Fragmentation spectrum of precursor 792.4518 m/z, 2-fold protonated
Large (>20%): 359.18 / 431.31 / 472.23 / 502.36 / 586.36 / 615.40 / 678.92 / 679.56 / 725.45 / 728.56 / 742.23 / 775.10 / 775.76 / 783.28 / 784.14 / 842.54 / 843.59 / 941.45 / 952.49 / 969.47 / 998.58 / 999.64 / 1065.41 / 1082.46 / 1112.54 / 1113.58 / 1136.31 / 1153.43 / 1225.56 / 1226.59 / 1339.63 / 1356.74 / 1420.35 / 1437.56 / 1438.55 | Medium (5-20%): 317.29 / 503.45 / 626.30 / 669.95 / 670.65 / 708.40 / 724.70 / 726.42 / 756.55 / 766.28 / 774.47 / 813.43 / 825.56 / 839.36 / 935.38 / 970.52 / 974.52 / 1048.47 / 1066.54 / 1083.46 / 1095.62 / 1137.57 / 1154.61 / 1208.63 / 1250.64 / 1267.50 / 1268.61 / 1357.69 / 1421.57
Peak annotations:
317.29 y3 +AVK
431.31 y4 +N
502.36 y5 +A
615.40 y6 +L
728.56 y7 +I
842.54 y8 +N
941.45 y9 +V
998.58 y10 +G
1112.54 y11 +N
1225.56 y12 +L
1356.74 y13 +M
678.92 y13++
359.18 b3 +NLM
472.23 b4 +L
586.36 b5 +N
742.23 b7 +GV
969.47 b9 +NI
1082.46 b10 +L
1153.43 b11 +A
1267.50 b12 +N
1437.56 b14 +AV
1095.62 y11-NH3
1208.63 y12-NH3
1339.63 y13-NH3
626.30 b6-NH3
839.36 b8-NH3
952.49 b9-NH3
1065.41 b10-NH3
1250.64 b12-NH3
783.28 precursor-H2O++
503.45 y5 isotope
843.59 y8 isotope
970.52 b9 isotope
999.64 y10 isotope
1066.54 b10-NH3 isotope
1083.46 b10 isotope
1113.58 y11 isotope
1154.61 b11 isotope
1226.59 y12 isotope
1357.69 y13 isotope
1438.55 b14 isotope
Putative peptide: NLMLNGVNILANAVK
Conf.: 99%
PTMs: none | Elemental formula: C69H122N20O20S | Theoretical neutral mass: 1582.8865 Da | Share of listed intensity explained: 78% | Cleavages seen: 12 of 14 | Observed mass: 1582.889 Da | Order not shown by the fragments: N1-L2, A13-V14

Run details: The study covers Bathymodiolus thermophilus and Bathymodiolus azoricus. Experimental condition: material: gill tissue. Proteins were subjected to digestion with trypsin. Fragment tolerance: 0.5 m/z.